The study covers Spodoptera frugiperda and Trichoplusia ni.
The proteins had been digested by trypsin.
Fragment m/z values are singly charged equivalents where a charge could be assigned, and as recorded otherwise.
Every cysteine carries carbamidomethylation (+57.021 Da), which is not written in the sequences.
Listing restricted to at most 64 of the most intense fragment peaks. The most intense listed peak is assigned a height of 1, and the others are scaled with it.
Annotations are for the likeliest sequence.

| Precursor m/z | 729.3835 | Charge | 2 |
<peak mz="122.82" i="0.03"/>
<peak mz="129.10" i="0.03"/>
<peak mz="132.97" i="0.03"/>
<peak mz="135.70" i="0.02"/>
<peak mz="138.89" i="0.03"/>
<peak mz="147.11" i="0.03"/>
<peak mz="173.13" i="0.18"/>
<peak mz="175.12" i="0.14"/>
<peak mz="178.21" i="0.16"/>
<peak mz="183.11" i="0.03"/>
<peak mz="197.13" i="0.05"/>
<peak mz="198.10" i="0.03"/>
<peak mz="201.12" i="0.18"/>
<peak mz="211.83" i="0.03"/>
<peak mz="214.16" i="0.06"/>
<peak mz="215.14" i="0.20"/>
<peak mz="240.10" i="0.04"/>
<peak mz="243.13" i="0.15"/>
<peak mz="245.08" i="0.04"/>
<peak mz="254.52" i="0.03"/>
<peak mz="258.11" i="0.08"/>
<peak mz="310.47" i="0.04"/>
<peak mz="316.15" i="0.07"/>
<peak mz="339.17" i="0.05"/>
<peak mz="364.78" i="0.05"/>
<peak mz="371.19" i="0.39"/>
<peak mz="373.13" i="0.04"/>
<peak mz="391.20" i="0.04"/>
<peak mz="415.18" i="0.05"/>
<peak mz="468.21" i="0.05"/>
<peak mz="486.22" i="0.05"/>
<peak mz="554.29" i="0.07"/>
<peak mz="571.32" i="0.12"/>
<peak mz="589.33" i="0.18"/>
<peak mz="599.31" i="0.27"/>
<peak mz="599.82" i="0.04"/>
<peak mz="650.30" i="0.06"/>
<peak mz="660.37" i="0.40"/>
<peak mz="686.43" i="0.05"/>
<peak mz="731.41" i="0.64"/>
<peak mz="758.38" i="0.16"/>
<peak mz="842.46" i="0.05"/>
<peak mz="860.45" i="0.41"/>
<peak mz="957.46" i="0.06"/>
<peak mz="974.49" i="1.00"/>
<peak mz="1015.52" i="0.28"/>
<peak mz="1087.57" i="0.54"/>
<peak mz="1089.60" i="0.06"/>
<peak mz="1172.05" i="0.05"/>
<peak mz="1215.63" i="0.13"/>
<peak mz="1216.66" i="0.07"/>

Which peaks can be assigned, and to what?
| m/z | ion |
|---|---|
| 175.12 | y(1) |
| 589.33 | y(5) |
| 660.37 | y(6) |
| 731.41 | y(7) |
| 860.45 | y(8) |
| 974.49 | y(9) |
| 1087.57 | y(10) |
| 1215.63 | y(11) |
| 243.13 | b(2) |
| 371.19 | b(3) |
| 571.32 | y(5)-H2O |
| 957.46 | y(9)-NH3 |
| 215.14 | a(2) |
| 240.10 | internal-EQ-H2O |
| 258.11 | internal-EQ |

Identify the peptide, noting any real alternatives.
LEQLNEAAAETLR
Estimated probability: 99%

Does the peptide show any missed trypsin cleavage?
The peptide contains none.

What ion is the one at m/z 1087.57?
Ion: y(10). m/z: 1087.57. Corresponds to the last 10 residues (LNEAAAETLR), charge 1+.

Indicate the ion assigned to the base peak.
Peak m/z 974.49 -> y(9): the last 9 residues (NEAAAETLR), charge 1+.

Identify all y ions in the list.
y1, y5, y6, y7, y8, y9, y10 and y11.